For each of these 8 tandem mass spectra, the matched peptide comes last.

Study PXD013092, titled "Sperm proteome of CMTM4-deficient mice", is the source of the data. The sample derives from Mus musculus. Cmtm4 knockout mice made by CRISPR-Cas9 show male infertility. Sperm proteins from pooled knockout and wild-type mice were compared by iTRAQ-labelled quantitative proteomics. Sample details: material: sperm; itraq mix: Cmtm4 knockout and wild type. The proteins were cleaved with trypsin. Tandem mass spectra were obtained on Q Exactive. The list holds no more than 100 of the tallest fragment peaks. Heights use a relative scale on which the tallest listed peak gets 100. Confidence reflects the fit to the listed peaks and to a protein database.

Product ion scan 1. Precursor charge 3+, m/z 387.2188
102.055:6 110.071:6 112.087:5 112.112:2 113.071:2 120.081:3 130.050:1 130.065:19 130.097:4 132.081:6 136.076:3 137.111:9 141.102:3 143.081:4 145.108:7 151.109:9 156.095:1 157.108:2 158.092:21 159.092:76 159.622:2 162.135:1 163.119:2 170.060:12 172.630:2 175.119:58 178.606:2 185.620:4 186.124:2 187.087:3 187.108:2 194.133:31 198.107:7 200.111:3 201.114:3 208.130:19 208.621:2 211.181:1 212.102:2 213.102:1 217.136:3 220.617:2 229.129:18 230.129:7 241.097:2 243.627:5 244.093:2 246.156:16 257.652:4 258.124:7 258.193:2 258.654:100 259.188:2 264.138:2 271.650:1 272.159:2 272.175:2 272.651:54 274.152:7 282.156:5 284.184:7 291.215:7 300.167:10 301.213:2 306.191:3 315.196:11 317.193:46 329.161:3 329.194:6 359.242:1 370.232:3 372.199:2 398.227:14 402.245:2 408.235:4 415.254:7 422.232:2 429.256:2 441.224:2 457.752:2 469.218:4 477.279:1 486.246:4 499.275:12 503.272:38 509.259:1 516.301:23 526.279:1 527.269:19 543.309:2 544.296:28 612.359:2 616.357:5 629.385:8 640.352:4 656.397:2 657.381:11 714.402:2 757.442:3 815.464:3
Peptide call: (+144.10)-RNELWAAR
Estimated confidence: 0.99
Other candidates: none found
Molecular formula: C48[13C]3H82N17[15N]O13; Calculated monoisotopic mass: 1158.6380 Da; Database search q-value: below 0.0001; Species: Mus musculus; Order not fixed by the main ion series: none
What each peak is: [(102.055, "imm E"), (112.087, "imm R-17"), (143.081, "internal-AA"), (145.108, "whole tag"), (151.109, "b1^2+"), (157.108, "y1-18"), (158.092, "y1-17"), (159.092, "imm W"), (175.119, "y1"), (208.130, "b2^2+"), (229.129, "y2-17"), (230.129, "internal-WA-28"), (243.627, "y4-17^2+"), (244.093, "internal-NE"), (246.156, "y2"), (258.124, "internal-WA"), (264.138, "b3-17^2+"), (272.651, "b3^2+"), (300.167, "y3-17"), (301.213, "b1"), (317.193, "y3"), (329.161, "internal-WAA"), (329.194, "b4^2+"), (398.227, "b2-17"), (415.254, "b2"), (422.232, "b5^2+"), (457.752, "b6^2+"), (486.246, "y4-17"), (503.272, "y4"), (516.301, "a3"), (527.269, "b3-17"), (544.296, "b3"), (616.357, "y5"), (629.385, "a4"), (640.352, "b4-17"), (657.381, "b4")]

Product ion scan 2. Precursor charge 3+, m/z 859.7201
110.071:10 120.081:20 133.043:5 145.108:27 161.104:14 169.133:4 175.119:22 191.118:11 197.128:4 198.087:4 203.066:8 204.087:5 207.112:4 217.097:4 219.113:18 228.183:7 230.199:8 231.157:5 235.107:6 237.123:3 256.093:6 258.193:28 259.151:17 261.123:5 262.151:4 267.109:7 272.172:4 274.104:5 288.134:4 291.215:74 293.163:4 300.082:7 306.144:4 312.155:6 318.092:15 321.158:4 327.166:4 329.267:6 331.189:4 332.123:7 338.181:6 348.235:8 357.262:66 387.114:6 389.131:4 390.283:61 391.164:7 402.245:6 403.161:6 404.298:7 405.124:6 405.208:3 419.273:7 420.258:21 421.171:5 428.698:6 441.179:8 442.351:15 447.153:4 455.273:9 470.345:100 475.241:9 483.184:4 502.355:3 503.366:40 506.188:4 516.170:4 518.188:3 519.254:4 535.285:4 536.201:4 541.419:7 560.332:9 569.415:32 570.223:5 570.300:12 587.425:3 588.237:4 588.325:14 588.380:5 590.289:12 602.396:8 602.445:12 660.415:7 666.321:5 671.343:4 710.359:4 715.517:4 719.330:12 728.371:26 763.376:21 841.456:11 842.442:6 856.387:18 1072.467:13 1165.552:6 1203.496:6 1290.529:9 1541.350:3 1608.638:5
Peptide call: (+144.10)-NPVDTGIQC(+57.02)SASMSEHEANTER
Estimated confidence: 0.99
Other candidates: none found
Molecular formula: C99[13C]3H165N32[15N]O41S2; Calculated monoisotopic mass: 2576.1353 Da; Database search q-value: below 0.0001; Species: Mus musculus; Order not fixed by the main ion series: P2-V3, C9-A11, S14-E15, T20-E21
What each peak is: [(110.071, "imm H"), (133.043, "imm C(cam)"), (145.108, "whole tag"), (175.119, "y1"), (231.157, "a1"), (259.151, "b1"), (405.208, "y3"), (428.698, "y7^2+"), (455.273, "b3"), (519.254, "y4"), (570.300, "b4"), (590.289, "y5"), (671.343, "b5"), (710.359, "b6-18"), (719.330, "y6"), (728.371, "b6"), (841.456, "b7"), (856.387, "y7"), (1072.467, "y9"), (1203.496, "y10"), (1290.529, "y11"), (1608.638, "y14")]

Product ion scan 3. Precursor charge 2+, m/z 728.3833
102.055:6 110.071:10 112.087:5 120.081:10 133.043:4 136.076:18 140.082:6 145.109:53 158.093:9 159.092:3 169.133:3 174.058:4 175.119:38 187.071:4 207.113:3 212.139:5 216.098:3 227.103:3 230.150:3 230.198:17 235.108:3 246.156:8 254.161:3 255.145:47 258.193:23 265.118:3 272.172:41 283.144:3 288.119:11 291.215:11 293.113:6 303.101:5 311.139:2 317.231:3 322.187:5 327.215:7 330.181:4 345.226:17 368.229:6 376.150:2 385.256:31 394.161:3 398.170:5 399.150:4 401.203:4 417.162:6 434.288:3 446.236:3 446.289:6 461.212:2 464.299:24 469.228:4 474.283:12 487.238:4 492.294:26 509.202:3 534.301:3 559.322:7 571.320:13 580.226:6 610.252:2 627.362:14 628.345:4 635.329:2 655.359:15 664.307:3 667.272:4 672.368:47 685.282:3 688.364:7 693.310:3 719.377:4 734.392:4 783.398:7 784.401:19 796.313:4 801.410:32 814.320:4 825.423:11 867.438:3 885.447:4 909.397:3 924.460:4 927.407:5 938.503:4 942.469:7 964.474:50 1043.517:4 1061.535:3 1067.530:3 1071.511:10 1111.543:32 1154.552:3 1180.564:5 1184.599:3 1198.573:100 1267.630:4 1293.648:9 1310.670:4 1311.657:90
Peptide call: (+144.10)-LSFYETGEIPR
Estimated confidence: 0.99
Other candidates: none found
Molecular formula: C64[13C]3H102N15[15N]O20; Calculated monoisotopic mass: 1454.7527 Da; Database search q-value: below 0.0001; Species: Mus musculus; Order not fixed by the main ion series: none
What each peak is: [(102.055, "imm E"), (112.087, "imm R-17"), (120.081, "imm F"), (136.076, "imm Y"), (145.109, "whole tag"), (158.093, "y1-17"), (175.119, "y1"), (187.071, "internal-GE"), (207.113, "internal-SF-28"), (230.198, "a1"), (235.108, "internal-SF"), (254.161, "y2-18"), (255.145, "y2-17"), (258.193, "b1"), (265.118, "internal-YE-28"), (272.172, "y2"), (283.144, "internal-FY-28"), (288.119, "internal-ETG"), (293.113, "internal-YE"), (311.139, "internal-FY"), (317.231, "a2"), (327.215, "b2-18"), (345.226, "b2"), (368.229, "y3-17"), (376.150, "internal-YET-18"), (385.256, "y3"), (394.161, "internal-YET"), (398.170, "internal-SFY"), (401.203, "internal-TGEI"), (417.162, "internal-ETGE"), (464.299, "a3"), (474.283, "b3-18"), (492.294, "b3"), (571.320, "y5"), (627.362, "a4"), (655.359, "b4"), (672.368, "y6"), (719.377, "precursor-18^2+"), (783.398, "y7-18"), (784.401, "b5"), (801.410, "y7"), (867.438, "b6-18"), (885.447, "b6"), (924.460, "b7-18"), (942.469, "b7"), (964.474, "y8"), (1043.517, "a8"), (1071.511, "b8"), (1111.543, "y9"), (1180.564, "y10-18"), (1184.599, "b9"), (1198.573, "y10")]

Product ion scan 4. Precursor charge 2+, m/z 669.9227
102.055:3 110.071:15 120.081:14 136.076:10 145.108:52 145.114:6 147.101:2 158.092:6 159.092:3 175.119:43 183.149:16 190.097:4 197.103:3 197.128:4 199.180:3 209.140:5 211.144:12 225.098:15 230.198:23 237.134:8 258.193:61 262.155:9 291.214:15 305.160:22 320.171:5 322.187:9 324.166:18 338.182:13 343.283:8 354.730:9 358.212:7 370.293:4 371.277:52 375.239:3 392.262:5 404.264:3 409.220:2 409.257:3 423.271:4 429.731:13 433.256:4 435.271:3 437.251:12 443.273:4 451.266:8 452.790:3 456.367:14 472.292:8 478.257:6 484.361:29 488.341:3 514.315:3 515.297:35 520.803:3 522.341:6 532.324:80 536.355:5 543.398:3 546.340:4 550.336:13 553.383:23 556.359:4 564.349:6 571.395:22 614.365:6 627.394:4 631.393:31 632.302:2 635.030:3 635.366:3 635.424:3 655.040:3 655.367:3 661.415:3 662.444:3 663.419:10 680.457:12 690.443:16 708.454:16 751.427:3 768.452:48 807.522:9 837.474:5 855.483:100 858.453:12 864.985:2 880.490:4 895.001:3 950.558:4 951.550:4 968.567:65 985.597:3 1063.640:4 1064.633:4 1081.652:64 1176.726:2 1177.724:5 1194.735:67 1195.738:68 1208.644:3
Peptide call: (+144.10)-LLLSHVPIFR
Estimated confidence: 0.99
Other candidates: none found
Molecular formula: C62[13C]3H107N16[15N]O13; Calculated monoisotopic mass: 1337.8305 Da; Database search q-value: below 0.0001; Species: Mus musculus; Order not fixed by the main ion series: none
What each peak is: [(110.071, "imm H"), (120.081, "imm F"), (145.108, "whole tag"), (158.092, "y1-17"), (175.119, "y1"), (183.149, "internal-PI-28"), (197.103, "internal-SH-28"), (197.128, "internal-VP"), (209.140, "internal-HV-28"), (211.144, "internal-PI"), (225.098, "internal-SH"), (230.198, "a1"), (237.134, "internal-HV"), (258.193, "b1"), (305.160, "y2-17"), (320.171, "internal-LSH-18"), (322.187, "y2"), (324.166, "internal-SHV"), (338.182, "internal-LSH"), (343.283, "a2"), (354.730, "b5^2+"), (358.212, "internal-PIF"), (371.277, "b2"), (404.264, "b6^2+"), (435.271, "y3"), (437.251, "internal-LSHV"), (451.266, "internal-LLSH"), (452.790, "b7^2+"), (456.367, "a3"), (484.361, "b3"), (514.315, "y4-18"), (515.297, "y4-17"), (532.324, "y4"), (543.398, "a4"), (553.383, "b4-18"), (571.395, "b4"), (614.365, "y5-17"), (631.393, "y5"), (661.415, "precursor-17^2+"), (680.457, "a5"), (690.443, "b5-18"), (708.454, "b5"), (751.427, "y6-17"), (768.452, "y6"), (807.522, "b6"), (837.474, "y7-18"), (855.483, "y7"), (950.558, "y8-18"), (968.567, "y8"), (1063.640, "y9-18"), (1064.633, "y9-17"), (1081.652, "y9")]

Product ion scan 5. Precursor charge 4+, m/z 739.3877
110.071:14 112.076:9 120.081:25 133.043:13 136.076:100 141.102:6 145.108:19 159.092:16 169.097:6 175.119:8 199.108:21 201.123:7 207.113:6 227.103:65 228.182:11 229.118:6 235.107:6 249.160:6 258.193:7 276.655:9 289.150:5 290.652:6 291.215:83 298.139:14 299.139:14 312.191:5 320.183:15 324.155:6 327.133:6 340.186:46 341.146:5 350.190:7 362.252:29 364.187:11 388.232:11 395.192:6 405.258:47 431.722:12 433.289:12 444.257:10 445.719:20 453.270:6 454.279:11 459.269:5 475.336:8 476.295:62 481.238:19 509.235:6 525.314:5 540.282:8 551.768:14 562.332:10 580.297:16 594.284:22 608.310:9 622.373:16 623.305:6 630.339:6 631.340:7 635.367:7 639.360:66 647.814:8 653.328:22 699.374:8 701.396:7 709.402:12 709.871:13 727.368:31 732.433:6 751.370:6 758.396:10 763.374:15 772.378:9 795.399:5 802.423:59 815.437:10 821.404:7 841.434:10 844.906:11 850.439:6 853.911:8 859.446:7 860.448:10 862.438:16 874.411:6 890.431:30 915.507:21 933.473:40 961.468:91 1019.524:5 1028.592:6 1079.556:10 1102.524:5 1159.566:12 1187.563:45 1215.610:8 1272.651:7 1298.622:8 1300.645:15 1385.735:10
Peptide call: (+144.10)-TDGSFVVHDIPSGSYVVEVISPAYK(+144.10)
Estimated confidence: 0.90
Other candidates: none found
Molecular formula: C130[13C]6H208N30[15N]2O41; Calculated monoisotopic mass: 2953.5317 Da; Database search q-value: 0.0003; Species: Mus musculus; Order not fixed by the main ion series: T1-V6, H8-D9, P11-S14, V16-I20
What each peak is: [(110.071, "imm H"), (120.081, "imm F"), (136.076, "imm Y"), (145.108, "whole tag"), (291.215, "y1"), (454.279, "y2"), (525.314, "y3"), (551.768, "b9^2+"), (608.310, "b10^2+"), (622.373, "y4"), (709.402, "y5"), (751.370, "b6"), (763.374, "b14-18^2+"), (772.378, "b14^2+"), (844.906, "b15-18^2+"), (850.439, "b7"), (853.911, "b15^2+"), (1102.524, "b9"), (1215.610, "b10")]

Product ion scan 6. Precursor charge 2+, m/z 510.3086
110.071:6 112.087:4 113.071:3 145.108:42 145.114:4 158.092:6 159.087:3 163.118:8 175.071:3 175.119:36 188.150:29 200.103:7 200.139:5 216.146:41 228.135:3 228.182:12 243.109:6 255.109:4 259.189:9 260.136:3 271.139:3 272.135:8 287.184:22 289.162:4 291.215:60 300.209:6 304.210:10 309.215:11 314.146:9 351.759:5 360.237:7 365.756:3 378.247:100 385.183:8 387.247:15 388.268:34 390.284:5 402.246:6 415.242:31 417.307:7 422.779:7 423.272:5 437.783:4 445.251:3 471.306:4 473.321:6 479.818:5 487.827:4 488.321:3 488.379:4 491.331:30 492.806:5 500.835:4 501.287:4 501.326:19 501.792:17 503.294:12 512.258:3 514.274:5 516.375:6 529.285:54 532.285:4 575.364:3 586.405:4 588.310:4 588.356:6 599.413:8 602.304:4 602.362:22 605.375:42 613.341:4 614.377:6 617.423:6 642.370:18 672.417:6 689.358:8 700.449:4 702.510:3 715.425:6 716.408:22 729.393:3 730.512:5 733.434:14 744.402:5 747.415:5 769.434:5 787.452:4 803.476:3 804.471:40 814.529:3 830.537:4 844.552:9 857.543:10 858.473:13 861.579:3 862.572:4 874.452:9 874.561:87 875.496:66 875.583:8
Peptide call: (+144.10)-AAQNISK(+144.10)
Estimated confidence: 0.99
Other candidates: none found
Molecular formula: C38[13C]6H78N12[15N]2O13; Calculated monoisotopic mass: 1018.6015 Da; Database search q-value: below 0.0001; Species: Mus musculus; Order not fixed by the main ion series: none
What each peak is: [(145.108, "whole tag"), (188.150, "a1"), (200.103, "internal-AQ"), (200.139, "internal-NI-28"), (216.146, "b1"), (228.135, "internal-NI"), (243.109, "internal-QN"), (259.189, "a2"), (287.184, "b2"), (291.215, "y1"), (314.146, "internal-AQN"), (360.237, "y2-18"), (378.247, "y2"), (387.247, "a3"), (415.242, "b3"), (473.321, "y3-18"), (491.331, "y3"), (501.287, "a4"), (501.792, "precursor-17^2+"), (512.258, "b4-17"), (529.285, "b4"), (605.375, "y4"), (614.377, "a5"), (642.370, "b5"), (715.425, "y5-18"), (716.408, "y5-17"), (733.434, "y5"), (804.471, "y6")]

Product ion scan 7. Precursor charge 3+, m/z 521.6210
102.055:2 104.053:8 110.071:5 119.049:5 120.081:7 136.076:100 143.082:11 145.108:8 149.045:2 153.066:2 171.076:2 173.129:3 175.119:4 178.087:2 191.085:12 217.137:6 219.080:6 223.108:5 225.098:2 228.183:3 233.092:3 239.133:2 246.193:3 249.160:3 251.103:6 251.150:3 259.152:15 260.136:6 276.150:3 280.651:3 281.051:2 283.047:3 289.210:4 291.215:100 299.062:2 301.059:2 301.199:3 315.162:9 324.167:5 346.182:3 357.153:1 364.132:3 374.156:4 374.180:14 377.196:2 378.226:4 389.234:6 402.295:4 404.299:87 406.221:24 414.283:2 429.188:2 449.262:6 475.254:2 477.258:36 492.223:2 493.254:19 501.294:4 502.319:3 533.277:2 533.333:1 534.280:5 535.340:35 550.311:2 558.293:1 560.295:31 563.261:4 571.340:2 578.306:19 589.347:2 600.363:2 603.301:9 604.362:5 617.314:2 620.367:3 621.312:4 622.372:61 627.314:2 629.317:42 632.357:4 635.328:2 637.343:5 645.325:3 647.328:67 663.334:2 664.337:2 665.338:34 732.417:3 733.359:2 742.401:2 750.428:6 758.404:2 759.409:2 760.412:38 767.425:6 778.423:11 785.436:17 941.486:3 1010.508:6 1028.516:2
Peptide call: (+144.10)-NFATSLYSMIK(+144.10)
Estimated confidence: 0.99
Other candidates: none found
Molecular formula: C66[13C]6H115N15[15N]2O19S; Calculated monoisotopic mass: 1561.8418 Da; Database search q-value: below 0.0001; Species: Mus musculus; Order not fixed by the main ion series: none
What each peak is: [(104.053, "imm M"), (120.081, "imm F"), (136.076, "imm Y"), (145.108, "whole tag"), (191.085, "internal-SM-28"), (219.080, "internal-SM"), (223.108, "internal-YS-28"), (233.092, "internal-YS-18"), (251.103, "internal-YS"), (259.152, "b1"), (291.215, "y1"), (378.226, "a2"), (404.299, "y2"), (406.221, "b2"), (449.262, "a3"), (477.258, "b3"), (535.340, "y3"), (550.311, "a4"), (560.295, "b4-18"), (578.306, "b4"), (604.362, "y4-18"), (622.372, "y4"), (637.343, "a5"), (647.328, "b5-18"), (665.338, "b5"), (750.428, "a6"), (760.412, "b6-18"), (767.425, "y5-18"), (778.423, "b6"), (785.436, "y5"), (941.486, "b7"), (1010.508, "b8-18"), (1028.516, "b8")]

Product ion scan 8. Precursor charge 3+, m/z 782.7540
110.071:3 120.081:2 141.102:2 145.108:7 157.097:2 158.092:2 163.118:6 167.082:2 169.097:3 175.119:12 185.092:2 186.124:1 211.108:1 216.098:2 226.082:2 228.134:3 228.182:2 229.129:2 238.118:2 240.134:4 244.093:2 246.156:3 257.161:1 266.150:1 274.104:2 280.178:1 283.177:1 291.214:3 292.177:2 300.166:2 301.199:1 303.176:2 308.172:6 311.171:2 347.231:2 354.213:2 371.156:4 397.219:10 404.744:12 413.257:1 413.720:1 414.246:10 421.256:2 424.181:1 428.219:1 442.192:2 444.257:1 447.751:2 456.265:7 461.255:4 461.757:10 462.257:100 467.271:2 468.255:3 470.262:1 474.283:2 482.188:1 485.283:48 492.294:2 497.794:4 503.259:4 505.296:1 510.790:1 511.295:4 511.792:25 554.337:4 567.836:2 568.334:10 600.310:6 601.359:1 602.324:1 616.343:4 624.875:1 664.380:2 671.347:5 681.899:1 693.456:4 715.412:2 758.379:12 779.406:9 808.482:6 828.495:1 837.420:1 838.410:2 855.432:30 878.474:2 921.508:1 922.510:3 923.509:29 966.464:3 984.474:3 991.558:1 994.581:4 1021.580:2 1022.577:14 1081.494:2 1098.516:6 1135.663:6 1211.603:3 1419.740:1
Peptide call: (+144.10)-YIK(+144.10)DDVILNEPSADAPAAR
Estimated confidence: 0.99
Other candidates: none found
Molecular formula: C98[13C]6H168N26[15N]2O33; Calculated monoisotopic mass: 2345.2471 Da; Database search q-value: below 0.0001; Species: Mus musculus; Order not fixed by the main ion series: P16-A17
What each peak is: [(141.102, "internal-AP-28"), (145.108, "whole tag"), (157.097, "internal-PS-28"), (158.092, "y1-17"), (167.082, "internal-PS-18"), (169.097, "internal-AP"), (175.119, "y1"), (185.092, "internal-PS"), (216.098, "internal-NE-28"), (226.082, "internal-NE-18"), (228.134, "internal-LN"), (229.129, "y2-17"), (240.134, "internal-APA"), (244.093, "internal-NE"), (246.156, "y2"), (274.104, "internal-SAD"), (280.178, "a1"), (300.166, "y3-17"), (308.172, "b1"), (311.171, "internal-APAA"), (347.231, "b3^2+"), (371.156, "internal-PSAD"), (397.219, "y4-17"), (404.744, "b4^2+"), (414.246, "y4"), (421.256, "b2"), (428.219, "y9^2+"), (442.192, "internal-PSADA"), (462.257, "b5^2+"), (468.255, "y5-17"), (470.262, "internal-ILNE"), (485.283, "y5"), (503.259, "internal-K(+144.10)DD"), (511.792, "b6^2+"), (568.334, "b7^2+"), (600.310, "y6"), (602.324, "internal-K(+144.10)DDV"), (616.343, "internal-IK(+144.10)DD"), (624.875, "b8^2+"), (671.347, "y7"), (681.899, "b9^2+"), (693.456, "b3"), (758.379, "y8"), (808.482, "b4"), (837.420, "y9-18"), (838.410, "y9-17"), (855.432, "y9"), (923.509, "b5"), (966.464, "y10-18"), (984.474, "y10"), (994.581, "a6"), (1022.577, "b6"), (1081.494, "y11-17"), (1098.516, "y11"), (1135.663, "b7"), (1211.603, "y12")]